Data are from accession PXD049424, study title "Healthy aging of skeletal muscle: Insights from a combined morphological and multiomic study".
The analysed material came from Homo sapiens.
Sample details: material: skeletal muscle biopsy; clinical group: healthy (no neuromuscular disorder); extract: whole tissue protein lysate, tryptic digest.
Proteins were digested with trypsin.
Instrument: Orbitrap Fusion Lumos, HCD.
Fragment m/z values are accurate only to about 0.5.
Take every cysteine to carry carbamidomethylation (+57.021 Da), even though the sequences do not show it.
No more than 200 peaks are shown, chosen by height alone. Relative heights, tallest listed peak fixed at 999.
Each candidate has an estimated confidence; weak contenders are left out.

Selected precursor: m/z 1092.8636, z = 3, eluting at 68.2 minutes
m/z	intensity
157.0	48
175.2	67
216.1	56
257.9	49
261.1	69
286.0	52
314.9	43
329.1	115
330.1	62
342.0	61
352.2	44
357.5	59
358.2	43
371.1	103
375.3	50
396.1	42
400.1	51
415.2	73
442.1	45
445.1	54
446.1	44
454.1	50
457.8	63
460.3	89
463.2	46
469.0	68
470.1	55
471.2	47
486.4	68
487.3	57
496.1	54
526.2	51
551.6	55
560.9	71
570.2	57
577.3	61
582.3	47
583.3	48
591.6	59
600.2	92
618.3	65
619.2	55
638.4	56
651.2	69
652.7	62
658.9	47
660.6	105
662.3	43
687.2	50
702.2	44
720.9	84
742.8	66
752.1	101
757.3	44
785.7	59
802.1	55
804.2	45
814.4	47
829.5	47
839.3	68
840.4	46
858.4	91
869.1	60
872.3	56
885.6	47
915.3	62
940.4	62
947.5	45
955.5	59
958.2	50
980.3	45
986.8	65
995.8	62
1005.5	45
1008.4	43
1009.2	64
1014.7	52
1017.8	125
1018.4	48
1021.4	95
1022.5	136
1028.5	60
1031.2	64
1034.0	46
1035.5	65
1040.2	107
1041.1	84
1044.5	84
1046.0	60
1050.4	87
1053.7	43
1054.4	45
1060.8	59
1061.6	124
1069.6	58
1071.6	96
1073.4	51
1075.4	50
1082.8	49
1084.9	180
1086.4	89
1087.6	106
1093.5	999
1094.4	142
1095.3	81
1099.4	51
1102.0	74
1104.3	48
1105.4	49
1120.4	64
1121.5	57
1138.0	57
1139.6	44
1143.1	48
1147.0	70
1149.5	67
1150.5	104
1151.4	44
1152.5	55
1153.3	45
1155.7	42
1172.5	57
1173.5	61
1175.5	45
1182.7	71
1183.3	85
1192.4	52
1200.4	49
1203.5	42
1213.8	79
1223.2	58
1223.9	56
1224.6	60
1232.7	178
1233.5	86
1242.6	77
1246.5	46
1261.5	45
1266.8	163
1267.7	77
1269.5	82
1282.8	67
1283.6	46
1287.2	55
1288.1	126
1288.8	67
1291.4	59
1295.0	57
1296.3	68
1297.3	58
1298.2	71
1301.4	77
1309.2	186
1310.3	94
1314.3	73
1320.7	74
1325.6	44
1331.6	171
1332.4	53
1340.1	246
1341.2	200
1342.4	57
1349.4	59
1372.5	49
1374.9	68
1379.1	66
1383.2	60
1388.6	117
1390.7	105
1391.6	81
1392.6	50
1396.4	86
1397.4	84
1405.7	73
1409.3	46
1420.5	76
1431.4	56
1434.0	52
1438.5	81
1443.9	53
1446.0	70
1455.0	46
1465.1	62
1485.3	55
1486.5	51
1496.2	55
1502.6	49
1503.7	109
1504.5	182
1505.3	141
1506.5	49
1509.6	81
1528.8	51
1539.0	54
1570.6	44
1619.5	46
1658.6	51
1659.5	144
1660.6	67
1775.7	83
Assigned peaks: none
Candidate: unidentified
Precursor neutral mass: 3275.569 Da